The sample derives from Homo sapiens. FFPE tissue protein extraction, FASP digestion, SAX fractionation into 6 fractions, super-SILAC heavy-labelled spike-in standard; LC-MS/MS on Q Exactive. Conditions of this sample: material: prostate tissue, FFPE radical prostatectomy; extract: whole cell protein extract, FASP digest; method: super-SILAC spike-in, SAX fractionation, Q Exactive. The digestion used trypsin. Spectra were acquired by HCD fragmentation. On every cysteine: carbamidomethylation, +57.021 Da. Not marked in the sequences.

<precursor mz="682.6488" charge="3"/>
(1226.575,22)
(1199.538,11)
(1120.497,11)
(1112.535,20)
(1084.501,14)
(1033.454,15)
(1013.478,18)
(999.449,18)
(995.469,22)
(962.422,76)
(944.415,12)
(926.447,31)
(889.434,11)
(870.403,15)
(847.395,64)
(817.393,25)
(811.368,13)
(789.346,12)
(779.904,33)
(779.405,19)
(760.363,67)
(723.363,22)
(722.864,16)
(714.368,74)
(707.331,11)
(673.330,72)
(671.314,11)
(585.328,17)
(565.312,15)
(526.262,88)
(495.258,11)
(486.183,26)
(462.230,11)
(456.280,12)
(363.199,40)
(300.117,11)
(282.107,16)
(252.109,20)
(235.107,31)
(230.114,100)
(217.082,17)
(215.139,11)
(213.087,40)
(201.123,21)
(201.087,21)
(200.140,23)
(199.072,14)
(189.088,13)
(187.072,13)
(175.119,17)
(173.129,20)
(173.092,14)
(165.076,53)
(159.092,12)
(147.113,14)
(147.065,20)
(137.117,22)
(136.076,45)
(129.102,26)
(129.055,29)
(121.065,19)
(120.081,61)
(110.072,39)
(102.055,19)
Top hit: KLDVEEPDSAN(deam)SSFYSTR (confident)
Modified residues: deamidation on N11; Calculated monoisotopic mass: 2044.9225 Da; Precursor mass error: +1.0 ppm; Bond coverage: 12 of 17; From protein: Nuclear mitotic apparatus protein 1 (NUMA1, Q14980); Protein's organism: Homo sapiens; Neutral mass: 2044.925 Da; Residues the ladder does not order: K1-V4, P7-D8, S16-T17
Peaks accounted for:
102.06	imm(E)
120.08	imm(F)
136.08	imm(Y)
175.12	y1
187.07	int. AN(deam)
189.09	int. ST
213.09	int. PD
235.11	int. SF
282.11	int. PDS-H2O
300.12	int. PDS
363.20	y3
456.28	b4
486.18	int. PDSAN(deam)
526.26	y4
585.33	b5
673.33	y5
714.37	b6
760.36	y6
847.40	y7
926.45	b8
944.42	y8-H2O
962.42	y8
995.47	b9-H2O
1013.48	b9
1033.45	y9
1120.50	y10
1199.54	b11